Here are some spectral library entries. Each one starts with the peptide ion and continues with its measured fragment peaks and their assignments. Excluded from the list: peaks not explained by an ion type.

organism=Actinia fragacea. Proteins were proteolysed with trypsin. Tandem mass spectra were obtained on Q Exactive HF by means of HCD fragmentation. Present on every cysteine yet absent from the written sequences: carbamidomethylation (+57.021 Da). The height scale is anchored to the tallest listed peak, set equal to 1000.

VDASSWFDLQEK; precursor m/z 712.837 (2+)
<peaks>
101.071/207 = imm Q
120.080/315 = imm F
129.102/368 = y(1)-18
147.112/262 = y(1)
159.091/299 = imm W
187.107/606 = a(2)
215.102/1000 = b(2)
258.144/203 = a(3)
286.138/239 = b(3)
404.212/271 = y(3)
517.296/410 = y(4)
632.322/259 = y(5)
779.386/640 = y(6)
965.463/443 = y(7)
1052.499/375 = y(8)
1139.534/312 = y(9)
1210.564/326 = y(10)
</peaks>
Chance of being right: 0.99